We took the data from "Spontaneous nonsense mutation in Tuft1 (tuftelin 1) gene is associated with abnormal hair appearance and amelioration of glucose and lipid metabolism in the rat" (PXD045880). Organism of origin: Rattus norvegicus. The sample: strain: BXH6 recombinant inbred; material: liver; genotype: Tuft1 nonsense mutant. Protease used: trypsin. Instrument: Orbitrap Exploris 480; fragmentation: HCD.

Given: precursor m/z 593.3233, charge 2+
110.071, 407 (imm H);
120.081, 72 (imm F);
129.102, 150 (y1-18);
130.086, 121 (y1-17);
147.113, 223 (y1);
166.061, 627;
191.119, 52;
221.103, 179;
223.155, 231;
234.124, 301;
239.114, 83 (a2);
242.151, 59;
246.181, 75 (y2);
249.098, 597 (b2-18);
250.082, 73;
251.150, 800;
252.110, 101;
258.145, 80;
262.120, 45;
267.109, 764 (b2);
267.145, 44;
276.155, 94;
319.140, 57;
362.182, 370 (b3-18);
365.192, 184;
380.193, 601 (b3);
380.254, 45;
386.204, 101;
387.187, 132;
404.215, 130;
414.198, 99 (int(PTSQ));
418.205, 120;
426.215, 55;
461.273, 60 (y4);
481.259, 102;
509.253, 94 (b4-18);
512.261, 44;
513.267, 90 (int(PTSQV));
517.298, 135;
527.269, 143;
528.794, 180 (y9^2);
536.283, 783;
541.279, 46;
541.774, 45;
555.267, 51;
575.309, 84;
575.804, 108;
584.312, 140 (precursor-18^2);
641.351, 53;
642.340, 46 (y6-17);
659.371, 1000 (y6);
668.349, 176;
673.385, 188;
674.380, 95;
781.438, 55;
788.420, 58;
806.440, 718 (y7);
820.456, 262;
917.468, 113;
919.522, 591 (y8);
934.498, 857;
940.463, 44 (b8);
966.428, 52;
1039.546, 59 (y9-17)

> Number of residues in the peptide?
Its length is 10 residues.

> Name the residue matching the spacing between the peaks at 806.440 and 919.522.
Taking the difference yields 113.082, in agreement with leucine or isoleucine (L/I), residue mass 113.084.

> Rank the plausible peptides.
EHLFPTSQVK (fairly high, 90%)
Apparently also in the isolation window: IHNFGVIQEK, charge 2, m/z 592.82; its peaks: b2 251.150, y2 276.155, b3 365.192, y3 404.215, b4 512.261, y4 517.298, b6 668.349, y6 673.385, b7 781.438, y7 820.456, y8 934.498